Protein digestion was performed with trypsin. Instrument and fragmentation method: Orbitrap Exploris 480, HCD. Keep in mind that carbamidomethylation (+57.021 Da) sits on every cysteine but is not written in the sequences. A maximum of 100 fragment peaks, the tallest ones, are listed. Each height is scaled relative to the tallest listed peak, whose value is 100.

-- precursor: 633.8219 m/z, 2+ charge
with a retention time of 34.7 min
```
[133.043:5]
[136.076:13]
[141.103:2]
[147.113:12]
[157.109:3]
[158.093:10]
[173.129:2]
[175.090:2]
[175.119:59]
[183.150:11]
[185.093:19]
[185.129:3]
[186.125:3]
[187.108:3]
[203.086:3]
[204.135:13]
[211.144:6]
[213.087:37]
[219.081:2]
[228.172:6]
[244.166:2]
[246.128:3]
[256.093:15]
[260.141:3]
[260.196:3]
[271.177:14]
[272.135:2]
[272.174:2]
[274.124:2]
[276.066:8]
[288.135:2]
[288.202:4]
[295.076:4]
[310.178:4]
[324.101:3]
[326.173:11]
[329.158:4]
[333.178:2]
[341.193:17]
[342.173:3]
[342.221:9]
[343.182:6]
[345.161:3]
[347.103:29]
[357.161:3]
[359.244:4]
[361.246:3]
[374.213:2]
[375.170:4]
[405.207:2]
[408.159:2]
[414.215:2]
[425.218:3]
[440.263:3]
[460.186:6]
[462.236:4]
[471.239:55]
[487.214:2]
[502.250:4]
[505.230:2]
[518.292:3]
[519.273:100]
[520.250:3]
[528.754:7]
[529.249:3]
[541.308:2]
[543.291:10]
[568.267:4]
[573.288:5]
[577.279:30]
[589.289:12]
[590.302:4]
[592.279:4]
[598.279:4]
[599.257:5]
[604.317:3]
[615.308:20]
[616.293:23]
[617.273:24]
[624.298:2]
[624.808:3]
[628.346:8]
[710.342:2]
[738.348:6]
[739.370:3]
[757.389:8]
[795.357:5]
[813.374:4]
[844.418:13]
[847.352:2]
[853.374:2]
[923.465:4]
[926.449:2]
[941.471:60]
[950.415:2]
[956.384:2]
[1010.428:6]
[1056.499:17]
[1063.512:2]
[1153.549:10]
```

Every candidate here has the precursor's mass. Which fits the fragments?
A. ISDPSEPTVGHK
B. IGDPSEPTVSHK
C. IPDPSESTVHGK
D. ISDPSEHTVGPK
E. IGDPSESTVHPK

C, sequence IPDPSESTVHGK. The counts of b and y ions that match are 7 for A, 4 for B, 18 for C, 4 for D and 5 for E.

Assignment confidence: almost certain, 99%
Marked peaks:
ion	m/z
y1	147.11
a2	183.15
y2-H2O	186.13
y2-NH3	187.11
y2	204.14
b2	211.14
b3	326.17
y3	341.19
int. STVH	425.22
y4	440.26
y9-H2O++	462.24
y9++	471.24
y10++	528.75
y5	541.31
y11++	577.28
y6	628.35
y7-H2O	739.37
y7	757.39
y8	844.42
y9-H2O	923.47
b9	926.45
y9	941.47
y10	1056.50
b10	1063.51
y11	1153.55